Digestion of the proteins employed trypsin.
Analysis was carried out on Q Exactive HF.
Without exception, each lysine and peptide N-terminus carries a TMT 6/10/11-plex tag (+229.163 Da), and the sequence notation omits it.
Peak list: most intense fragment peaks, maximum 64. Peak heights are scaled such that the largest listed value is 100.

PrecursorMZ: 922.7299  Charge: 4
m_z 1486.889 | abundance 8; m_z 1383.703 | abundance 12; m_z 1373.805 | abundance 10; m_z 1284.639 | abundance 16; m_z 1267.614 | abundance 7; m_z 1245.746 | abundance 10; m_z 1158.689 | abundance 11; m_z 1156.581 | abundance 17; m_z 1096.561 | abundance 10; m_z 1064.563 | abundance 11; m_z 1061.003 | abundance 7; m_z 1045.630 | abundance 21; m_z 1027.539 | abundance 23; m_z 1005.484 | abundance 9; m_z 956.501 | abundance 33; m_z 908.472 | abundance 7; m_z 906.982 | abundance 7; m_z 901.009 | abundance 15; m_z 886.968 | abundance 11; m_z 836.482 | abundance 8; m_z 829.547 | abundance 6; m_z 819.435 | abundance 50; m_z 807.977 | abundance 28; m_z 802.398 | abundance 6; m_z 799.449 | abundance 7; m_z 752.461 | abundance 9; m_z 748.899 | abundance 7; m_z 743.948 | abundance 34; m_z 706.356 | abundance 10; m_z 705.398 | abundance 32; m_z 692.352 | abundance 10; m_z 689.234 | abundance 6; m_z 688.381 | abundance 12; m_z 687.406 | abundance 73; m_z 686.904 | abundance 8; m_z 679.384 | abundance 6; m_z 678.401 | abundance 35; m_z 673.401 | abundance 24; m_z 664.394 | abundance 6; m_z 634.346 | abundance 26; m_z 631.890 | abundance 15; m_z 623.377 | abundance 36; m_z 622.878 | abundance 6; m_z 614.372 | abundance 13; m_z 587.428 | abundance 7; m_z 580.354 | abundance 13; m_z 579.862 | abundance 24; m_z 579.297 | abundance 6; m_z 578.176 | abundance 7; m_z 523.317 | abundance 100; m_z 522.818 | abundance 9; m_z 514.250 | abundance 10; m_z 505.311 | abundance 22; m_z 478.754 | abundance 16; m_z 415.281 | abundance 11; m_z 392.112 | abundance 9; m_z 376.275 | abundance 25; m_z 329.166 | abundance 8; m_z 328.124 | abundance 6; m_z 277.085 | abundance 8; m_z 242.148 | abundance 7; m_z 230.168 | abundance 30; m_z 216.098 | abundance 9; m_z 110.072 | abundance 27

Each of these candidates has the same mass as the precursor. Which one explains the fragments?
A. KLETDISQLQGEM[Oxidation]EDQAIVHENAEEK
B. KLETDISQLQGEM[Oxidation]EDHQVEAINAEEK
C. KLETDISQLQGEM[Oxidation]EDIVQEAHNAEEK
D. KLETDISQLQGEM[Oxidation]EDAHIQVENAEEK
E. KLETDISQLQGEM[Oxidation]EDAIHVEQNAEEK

Choose C, KLETDISQLQGEM[Oxidation]EDIVQEAHNAEEK.

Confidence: 99%
Peak labels: 110.072 (Imm-H), 216.098 (int. SQ), 242.148 (int. QL), 277.085 (int. EM[Oxidation]), 376.275 (y1), 392.112 (int. M[Oxidation]ED), 415.281 (b3 2+), 478.754 (y6 2+), 523.317 (b5 2+), 579.862 (b6 2+), 587.428 (b1), 614.372 (b7-H2O 2+), 623.377 (b7 2+), 678.401 (b8-H2O 2+), 687.406 (b8 2+), 692.352 (y10 2+), 705.398 (y4), 743.948 (b9 2+), 748.899 (y11 2+), 807.977 (b10 2+), 819.435 (y5), 829.547 (b3), 836.482 (b11 2+), 901.009 (b12 2+), 956.501 (y6), 1027.539 (y7), 1045.630 (b5), 1096.561 (b15 2+), 1156.581 (y8), 1245.746 (b7), 1267.614 (y9-NH3), 1284.639 (y9), 1373.805 (b8), 1383.703 (y10), 1486.889 (b9)